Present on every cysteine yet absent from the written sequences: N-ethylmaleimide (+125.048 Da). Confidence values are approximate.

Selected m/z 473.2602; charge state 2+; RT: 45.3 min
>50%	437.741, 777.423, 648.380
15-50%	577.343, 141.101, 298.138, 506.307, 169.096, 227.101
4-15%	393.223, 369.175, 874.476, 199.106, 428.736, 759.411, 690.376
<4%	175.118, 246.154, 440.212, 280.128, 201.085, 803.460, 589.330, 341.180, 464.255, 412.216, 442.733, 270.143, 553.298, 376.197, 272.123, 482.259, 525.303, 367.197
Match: APEAALFAR
Reliability: very high, 99%
Molecular formula: C43H68N12O12
Monoisotopic mass: 944.5080 Da
Share of listed intensity explained: 97%
Backbone bonds with an ion: 8 of 8
Neutral mass: 944.506 Da
Interpreted peaks:
175.12,y1+
246.15,y2+
393.22,y3+
506.31,y4+
577.34,y5+
648.38,y6+
777.42,y7+
874.48,y8+
437.74,y8++
169.10,b2+
298.14,b3+
369.18,b4+
440.21,b5+
553.30,b6+
376.20,y3-NH3+
759.41,y7-H2O+
428.74,y8-H2O++
280.13,b3-H2O+
141.10,a2+
270.14,a3+
341.18,a4+
412.22,a5+
525.30,a6+
464.26,prec-H2O++
199.11,internal PE-CO
201.09,internal EA
227.10,internal PE
272.12,internal EAA
482.26,internal PEAAL

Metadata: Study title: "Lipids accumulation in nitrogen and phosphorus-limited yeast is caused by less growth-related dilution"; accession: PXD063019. Species in the dataset: Yarrowia lipolytica and Rhodotorula toruloides. Sample details: strain: IFO0880; material: cells; method: label-free data-dependent acquisition, Orbitrap Fusion Lumos. Proteins were digested with trypsin. Precursor fragmentation: HCD.